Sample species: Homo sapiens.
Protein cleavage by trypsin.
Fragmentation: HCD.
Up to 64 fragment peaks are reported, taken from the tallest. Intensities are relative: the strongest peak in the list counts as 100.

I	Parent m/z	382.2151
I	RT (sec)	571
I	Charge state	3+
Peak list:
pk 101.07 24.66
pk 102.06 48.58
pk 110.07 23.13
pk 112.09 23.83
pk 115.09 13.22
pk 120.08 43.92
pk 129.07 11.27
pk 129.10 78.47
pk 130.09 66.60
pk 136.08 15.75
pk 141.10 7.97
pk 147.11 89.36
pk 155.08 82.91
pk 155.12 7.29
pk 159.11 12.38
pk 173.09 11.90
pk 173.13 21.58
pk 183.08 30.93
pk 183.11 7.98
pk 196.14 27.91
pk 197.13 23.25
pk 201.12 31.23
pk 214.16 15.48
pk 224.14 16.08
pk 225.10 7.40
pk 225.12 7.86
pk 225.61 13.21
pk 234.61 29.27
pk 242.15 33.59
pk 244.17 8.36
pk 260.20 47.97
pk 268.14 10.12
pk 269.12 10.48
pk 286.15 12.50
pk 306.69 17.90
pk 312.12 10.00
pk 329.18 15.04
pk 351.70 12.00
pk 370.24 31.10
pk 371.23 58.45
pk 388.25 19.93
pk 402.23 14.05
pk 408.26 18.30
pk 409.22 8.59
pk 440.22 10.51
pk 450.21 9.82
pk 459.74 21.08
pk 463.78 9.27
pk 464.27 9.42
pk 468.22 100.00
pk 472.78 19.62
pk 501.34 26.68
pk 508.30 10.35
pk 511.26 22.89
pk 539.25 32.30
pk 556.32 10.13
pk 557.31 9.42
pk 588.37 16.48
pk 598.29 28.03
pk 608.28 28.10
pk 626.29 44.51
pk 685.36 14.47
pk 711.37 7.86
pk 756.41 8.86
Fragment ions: 147.11: y1+ +K | 260.20: y2+ +I | 388.25: y3+ +Q | 501.34: y4+ +I | 588.37: y5+ +S | 408.26: y7++ +RA | 472.78: y8++ +E | 508.30: y9++ +A | 129.10: y1-H2O+ | 130.09: y1-NH3+ | 370.24: y3-H2O+ | 371.23: y3-NH3+ | 463.78: y8-H2O++ | 183.08: b2-H2O+ | 312.12: b3-H2O+ | 468.22: b4-H2O+ | 234.61: b4-H2O++ | 539.25: b5-H2O+ | 626.29: b6-H2O+ | 102.06: a1+ | 173.09: a2+ | 173.13: internal SI-CO | 183.11: internal SI-H2O | 201.12: internal SI | 214.16: internal IQ-CO | 242.15: internal IQ | 268.14: internal ER-H2O | 286.15: internal ER | 329.18: internal SIQ | 101.07: immonium Q | 112.09: immonium R-NH3
Match: EAERASIQIK
Reliability: confident
Runners-up: -
Error: -1.1 ppm | Bonds covered: 8 of 9 | Source protein: HEAT repeat-containing protein 3 (HEATR3, Q7Z4Q2) | Organism: Homo sapiens